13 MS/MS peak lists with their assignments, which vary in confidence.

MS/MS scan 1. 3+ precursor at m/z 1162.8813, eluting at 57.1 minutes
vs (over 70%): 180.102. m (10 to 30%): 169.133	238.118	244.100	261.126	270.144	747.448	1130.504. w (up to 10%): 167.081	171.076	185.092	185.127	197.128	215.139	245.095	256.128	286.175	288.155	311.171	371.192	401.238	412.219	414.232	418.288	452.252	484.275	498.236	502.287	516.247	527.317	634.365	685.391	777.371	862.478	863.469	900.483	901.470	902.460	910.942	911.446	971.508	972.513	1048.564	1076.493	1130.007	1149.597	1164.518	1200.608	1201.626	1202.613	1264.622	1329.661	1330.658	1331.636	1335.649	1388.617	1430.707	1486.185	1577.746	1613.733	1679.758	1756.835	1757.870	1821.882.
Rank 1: LM[+15.9949]PSAPVNTTTYVADTESEQADTWDLSER[+10.0083]PK[+8.0142]
Assignment confidence: 0.90
Chemical formula: C136[13C]12H230N32[15N]6O56S | Explained intensity: 31% | Protein: Nibrin (NBN, O60934) | Position in protein: 352-382 | Species: Homo sapiens
Identified fragments:
261.126,b2
238.118,int. PSA-H2O
747.448,y6
197.128,b2-CH4SO
256.128,int. PSA
1486.185,y26++
1149.597,y9
634.365,y5
452.252,b5-CH4SO
418.288,y3
862.478,y7
311.171,int. PVN
1264.622,y10
1048.564,y8
1613.733,y29++
516.247,b5
1335.649,y11
498.236,b5-H2O
1577.746,b15
412.219,int. PVNT

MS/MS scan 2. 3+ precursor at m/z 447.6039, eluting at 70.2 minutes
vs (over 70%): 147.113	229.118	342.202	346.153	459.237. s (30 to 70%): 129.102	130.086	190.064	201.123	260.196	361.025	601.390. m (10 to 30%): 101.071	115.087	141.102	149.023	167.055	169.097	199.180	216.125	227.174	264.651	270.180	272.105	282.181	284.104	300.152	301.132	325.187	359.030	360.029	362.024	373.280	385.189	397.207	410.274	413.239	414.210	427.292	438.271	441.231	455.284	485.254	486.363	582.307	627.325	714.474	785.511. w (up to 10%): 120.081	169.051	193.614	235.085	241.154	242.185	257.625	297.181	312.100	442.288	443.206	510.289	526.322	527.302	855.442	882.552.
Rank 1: [+57.0215]-C[+57.0215]KIPALDLLIK
Assignment confidence: 0.45
Not ruled out: C[+57.0215]K[+57.0215]IPALDLLIK (0.30)
Positional isomers that this scan does not fully resolve.
Identified fragments for the leading candidate:
459.237,b3
342.202,int. LDL
346.153,b2
147.113,y1
129.102,y1-H2O
260.196,y2
601.390,y5
130.086,y1-NH3
190.064,a1
486.363,y4
373.280,y3
714.474,y6
455.284,int. LDLL
627.325,b5
397.207,int. PALD
785.511,y7
441.231,b3-H2O
300.152,int. ALD
413.239,int. ALDL
282.181,int. IPA
410.274,int. KIPA
510.289,int. PALDL
242.185,y2-H2O
855.442,b7

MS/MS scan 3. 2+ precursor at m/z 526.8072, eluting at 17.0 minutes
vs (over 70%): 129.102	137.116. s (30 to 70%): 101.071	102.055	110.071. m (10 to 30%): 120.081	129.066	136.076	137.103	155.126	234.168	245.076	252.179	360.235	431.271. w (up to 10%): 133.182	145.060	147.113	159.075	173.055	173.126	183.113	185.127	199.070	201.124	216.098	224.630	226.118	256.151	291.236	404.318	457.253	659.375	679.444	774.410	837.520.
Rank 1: GASGTFQLK[+8.0142]K[+8.0142]
Assignment confidence: 0.85
Chemical formula: C34[13C]12H77N9[15N]4O14 | Explained intensity: 34% | Protein: Heterochromatin protein 1-binding protein 3 (HP1BP3, Q5SSJ5) | Position in protein: 321-330 | Species: Homo sapiens
Identified fragments:
137.116,y1-H2O
101.071,a2
120.081,imm. F
155.126,y1
129.066,b2
837.520,y7
679.444,y5
216.098,b3
291.236,y2
404.318,y3

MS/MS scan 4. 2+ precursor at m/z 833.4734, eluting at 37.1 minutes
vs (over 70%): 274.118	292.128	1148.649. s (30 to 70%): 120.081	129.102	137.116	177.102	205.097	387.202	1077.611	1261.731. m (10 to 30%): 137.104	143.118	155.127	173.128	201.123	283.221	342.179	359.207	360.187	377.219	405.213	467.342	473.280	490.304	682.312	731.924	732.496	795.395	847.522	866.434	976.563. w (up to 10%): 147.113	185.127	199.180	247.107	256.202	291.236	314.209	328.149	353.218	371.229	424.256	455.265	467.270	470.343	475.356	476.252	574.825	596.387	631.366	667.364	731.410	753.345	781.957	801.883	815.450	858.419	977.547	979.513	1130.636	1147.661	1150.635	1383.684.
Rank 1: QYILATGTYKPRVR
Assignment confidence: 0.65
Identified fragments:
292.128,b2
1148.649,y10
274.118,b2-H2O
387.202,b3-H2O
1077.611,y9
1261.731,y11
405.213,b3
377.219,a3
976.563,y8
574.825,y10++
1130.636,y10-H2O
631.366,y11++

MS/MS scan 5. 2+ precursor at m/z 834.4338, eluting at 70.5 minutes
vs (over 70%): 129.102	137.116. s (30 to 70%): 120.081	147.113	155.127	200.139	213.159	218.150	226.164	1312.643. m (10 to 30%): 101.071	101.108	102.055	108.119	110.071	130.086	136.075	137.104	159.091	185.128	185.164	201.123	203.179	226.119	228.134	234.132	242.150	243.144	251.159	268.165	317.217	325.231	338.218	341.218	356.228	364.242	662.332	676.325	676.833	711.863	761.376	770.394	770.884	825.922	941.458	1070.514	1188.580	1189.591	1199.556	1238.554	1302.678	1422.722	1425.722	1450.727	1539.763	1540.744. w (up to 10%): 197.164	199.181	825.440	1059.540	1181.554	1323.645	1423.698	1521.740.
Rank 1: KNILEESLC[+57.0215]ELVAK and a sodium ion in place of a proton (+21.982 Da), position not fixed by the fragments
Assignment confidence: 0.90
Protein: DNA-dependent protein kinase catalytic subunit (PRKDC, P78527) | Position in protein: 2334-2347 | Species: Homo sapiens
Identified fragments:
129.102,y1-H2O
218.150,y2
147.113,y1
200.139,y2-H2O
1312.643,y11
1199.556,y10
226.119,b2-NH3
130.086,y1-NH3
1070.514,y9
356.228,b3
1539.763,y13
825.922,precursor-NH3++
317.217,y3
941.458,y8
201.123,y2-NH3
1425.722,y12
676.325,b11++
1422.722,a12
770.394,y13++
1450.727,b12
101.108,a1
341.218,int. NIL
102.055,imm. E
1238.554,b10
338.218,b3-H2O
243.144,b2
761.376,b13++
1181.554,y10-H2O
825.440,precursor-H2O++
1521.740,b13

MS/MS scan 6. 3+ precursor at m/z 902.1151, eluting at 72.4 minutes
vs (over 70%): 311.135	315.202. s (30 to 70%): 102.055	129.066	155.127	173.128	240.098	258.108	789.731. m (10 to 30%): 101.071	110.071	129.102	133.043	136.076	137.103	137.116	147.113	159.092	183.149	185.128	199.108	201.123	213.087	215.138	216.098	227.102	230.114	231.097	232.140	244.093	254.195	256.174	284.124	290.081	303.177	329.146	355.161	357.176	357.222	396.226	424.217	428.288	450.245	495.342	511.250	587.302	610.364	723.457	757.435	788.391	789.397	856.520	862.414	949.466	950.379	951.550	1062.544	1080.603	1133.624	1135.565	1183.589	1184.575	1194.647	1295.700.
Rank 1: QEDK[+8.0142]DDLDVTELTNEDLLDQLVK[+8.0142]
Assignment confidence: 0.90
Chemical formula: C101[13C]12H186N24[15N]4O47 | Explained intensity: 29% | Protein: Lamina-associated polypeptide 2, isoform alpha (TMPO, P42166) | Position in protein: 104-126 | Species: Homo sapiens
Identified fragments:
240.098,b2-H2O
155.127,y1
258.108,b2
102.055,imm. E
137.116,y1-H2O
101.071,a1
1194.647,y10
951.550,y8
610.364,y5
723.457,y6
495.342,y4
1295.700,y11
254.195,y2
357.176,int. LDQ
950.379,b8-NH3
1080.603,y9
230.114,a2

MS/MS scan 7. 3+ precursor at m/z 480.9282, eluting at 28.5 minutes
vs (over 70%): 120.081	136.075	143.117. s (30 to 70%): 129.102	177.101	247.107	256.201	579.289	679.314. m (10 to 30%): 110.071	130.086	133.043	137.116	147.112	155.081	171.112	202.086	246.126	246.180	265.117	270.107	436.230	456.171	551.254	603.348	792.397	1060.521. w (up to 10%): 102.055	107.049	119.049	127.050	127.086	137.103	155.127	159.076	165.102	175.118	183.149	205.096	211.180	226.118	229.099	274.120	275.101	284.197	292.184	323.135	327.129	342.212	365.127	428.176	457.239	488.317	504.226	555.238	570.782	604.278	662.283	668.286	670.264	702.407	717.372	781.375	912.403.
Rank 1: LGLPGDE[+57.0215]VDNKVK
Assignment confidence: 0.35
Not ruled out: LGLPGD[+57.0215]EVDNKVK (0.35)
Positional isomers that this scan does not fully resolve.
Identified fragments for the leading candidate:
143.117,a2
129.102,y1-H2O
256.201,a3
579.289,y10++
171.112,b2
147.112,y1
436.230,y7-NH3++
270.107,int. PGD
456.171,int. PGDE[+57.0215]
130.086,y1-NH3
1060.521,y9
246.180,y2
603.348,y5
670.264,int. PGDE[+57.0215]VD
488.317,y4
555.238,int. PGDE[+57.0215]V
284.197,b3
702.407,y6
570.782,y10-NH3++
457.239,int. VDNK
342.212,int. NKV

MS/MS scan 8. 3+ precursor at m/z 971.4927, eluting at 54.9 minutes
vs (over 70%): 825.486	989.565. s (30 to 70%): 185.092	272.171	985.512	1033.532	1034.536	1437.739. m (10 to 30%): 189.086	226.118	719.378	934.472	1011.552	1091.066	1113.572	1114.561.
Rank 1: TSTTNGGILTVSIDN[+0.9840]PGAVQC[+57.0215]PVTQKPR
Assignment confidence: 0.85
Chemical formula: C122H206N36O44S | Explained intensity: 70% | Protein: UAP56-interacting factor (FYTTD1, Q96QD9) | Position in protein: 222-249 | Species: Homo sapiens
Identified fragments:
825.486,y7
985.512,y8
1034.536,y19++
1437.739,y13
272.171,y2
719.378,y13++
1091.066,y20++
1113.572,y9
934.472,y17++
189.086,b2
1114.561,b12-H2O
226.118,int. PGA

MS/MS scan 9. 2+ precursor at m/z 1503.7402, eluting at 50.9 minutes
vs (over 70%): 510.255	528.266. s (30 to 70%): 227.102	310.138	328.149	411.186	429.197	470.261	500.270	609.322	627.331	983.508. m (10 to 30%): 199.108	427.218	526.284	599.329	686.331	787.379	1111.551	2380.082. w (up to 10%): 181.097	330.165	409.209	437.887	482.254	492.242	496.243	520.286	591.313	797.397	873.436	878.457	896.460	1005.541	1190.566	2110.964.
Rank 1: TPETVVPTAPELQASASTDQPVTSEPTSR[+10.0083]
Assignment confidence: 0.90
Chemical formula: C120[13C]6H206N30[15N]4O50 | Explained intensity: 87% | Protein: Mediator of DNA damage checkpoint protein 1 (MDC1, Q14676) | Position in protein: 1485-1513 | Species: Homo sapiens
Identified fragments:
510.255,b5-H2O
528.266,b5
627.331,b6
328.149,b3
609.322,b6-H2O
470.261,y4
310.138,b3-H2O
227.102,int. PE
411.186,b4-H2O
500.270,a5
983.508,y9
429.197,b4
199.108,b2
787.379,y7
1111.551,y10
427.218,int. PETV
526.284,int. PETVV
686.331,y6
1190.566,y23++
878.457,b9-H2O
896.460,b9
181.097,b2-H2O
330.165,int. ETV

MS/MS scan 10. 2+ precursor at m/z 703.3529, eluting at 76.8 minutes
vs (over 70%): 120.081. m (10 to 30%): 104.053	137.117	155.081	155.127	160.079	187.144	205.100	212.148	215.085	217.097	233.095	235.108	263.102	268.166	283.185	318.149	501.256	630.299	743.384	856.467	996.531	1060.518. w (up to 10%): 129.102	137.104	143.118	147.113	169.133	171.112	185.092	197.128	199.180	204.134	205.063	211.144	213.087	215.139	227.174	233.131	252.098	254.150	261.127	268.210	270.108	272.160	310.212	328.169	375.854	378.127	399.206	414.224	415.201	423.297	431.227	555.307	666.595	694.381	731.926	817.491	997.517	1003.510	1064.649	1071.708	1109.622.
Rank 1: MTIGM[+15.9949]LIESMAGK[+8.0142]
Assignment confidence: 0.99
Chemical formula: C52[13C]6H104N12[15N]2O19S3 | Explained intensity: 47% | Protein: DNA-directed RNA polymerase I subunit RPA2 (POLR1B, Q9H9Y6) | Position in protein: 924-936 | Species: Homo sapiens
Identified fragments:
215.085,b2-H2O
996.531,y10-CH4SO
104.053,imm. M
233.095,b2
205.100,a2
501.256,y5
1060.518,y10
743.384,y7
318.149,int. IGM[+15.9949]
212.148,y2
630.299,y6
856.467,y8
155.127,y1
137.117,y1-H2O
283.185,y3
328.169,b3-H2O
414.224,y4
272.160,int. TIG
1003.510,y9
254.150,int. TIG-H2O

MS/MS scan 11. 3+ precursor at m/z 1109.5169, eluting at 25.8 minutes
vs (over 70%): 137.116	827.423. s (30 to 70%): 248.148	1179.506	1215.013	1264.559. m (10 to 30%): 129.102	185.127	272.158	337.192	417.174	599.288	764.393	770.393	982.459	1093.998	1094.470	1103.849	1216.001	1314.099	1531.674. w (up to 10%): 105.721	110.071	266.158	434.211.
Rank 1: EK[+8.0142]ADFTVVAGDEGSSTTGGSSEENK[+8.0142]GPSGSAVSR[+10.0083]
Assignment confidence: 0.90
Chemical formula: C115[13C]18H214N32[15N]8O58 | Explained intensity: 64% | Protein: DNA ligase 3 (LIG3, P49916) | Position in protein: 834-867 | Species: Homo sapiens
Identified fragments:
827.423,y9
1264.559,y27++
248.148,b2-H2O
1179.506,y25++
1215.013,y26++
337.192,b3
770.393,y8
185.127,y1
272.158,y2
599.288,b5
1103.849,precursor-NH3+++
1314.099,y28++
266.158,b2
434.211,b4-H2O

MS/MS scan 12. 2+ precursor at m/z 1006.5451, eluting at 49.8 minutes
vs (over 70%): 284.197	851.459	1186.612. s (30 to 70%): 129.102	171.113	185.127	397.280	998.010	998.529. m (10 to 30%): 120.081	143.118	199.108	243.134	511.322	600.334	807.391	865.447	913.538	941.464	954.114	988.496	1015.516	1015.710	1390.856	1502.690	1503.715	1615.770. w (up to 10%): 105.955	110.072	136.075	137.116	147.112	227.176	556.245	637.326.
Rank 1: AVLLLDNSPTHPNENVLR[+10.0083]
Assignment confidence: 0.90
Chemical formula: C81[13C]6H144N22[15N]4O28 | Explained intensity: 56% | Protein: Jerky protein homolog-like (JRKL, Q9Y4A0) | Position in protein: 287-304 | Species: Homo sapiens
Identified fragments:
284.197,b3
851.459,y7
1186.612,y10
171.113,b2
397.280,b4
185.127,y1
511.322,y4
143.118,a2
199.108,int. PT
110.072,imm. H
637.326,y11++
227.176,int. LL

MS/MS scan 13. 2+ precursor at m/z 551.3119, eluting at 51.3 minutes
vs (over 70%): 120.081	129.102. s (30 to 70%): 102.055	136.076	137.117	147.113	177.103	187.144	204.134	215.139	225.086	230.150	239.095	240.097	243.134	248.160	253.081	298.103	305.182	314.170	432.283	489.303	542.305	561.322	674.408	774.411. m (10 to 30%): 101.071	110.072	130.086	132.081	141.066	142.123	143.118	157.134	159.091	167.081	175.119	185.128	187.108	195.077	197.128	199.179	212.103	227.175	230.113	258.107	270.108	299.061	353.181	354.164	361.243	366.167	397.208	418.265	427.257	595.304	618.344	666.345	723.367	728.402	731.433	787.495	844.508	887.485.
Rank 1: QELLE[+57.0215]ALTK
Assignment confidence: 0.60
Identified fragments:
129.102,y1-H2O
248.160,y2
147.113,y1
432.283,y4
240.097,b2-H2O
542.305,precursor-H2O++
102.055,imm. E
230.150,y2-H2O
618.344,y5
130.086,y1-NH3
101.071,a1
723.367,b6-H2O
731.433,y6
258.107,b2
354.164,b3-NH3
353.181,b3-H2O
844.508,y7
230.113,a2
361.243,y3

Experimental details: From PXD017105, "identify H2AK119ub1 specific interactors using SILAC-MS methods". The sample is from Homo sapiens. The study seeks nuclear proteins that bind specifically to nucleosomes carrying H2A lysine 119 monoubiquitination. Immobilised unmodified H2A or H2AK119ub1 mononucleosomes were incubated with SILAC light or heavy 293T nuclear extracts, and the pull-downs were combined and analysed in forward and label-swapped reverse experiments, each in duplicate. Conditions of this sample: strain: HEK293T; material: nuclear extract pull-down; extract: mononucleosome pull-down, in-gel digest; bait: H2AK119ub1 mononucleosome and unmodified H2A mononucleosome mixed. Peptides were produced with trypsin as the protease. The mass spectrometer used was Q Exactive, with HCD as the fragmentation method.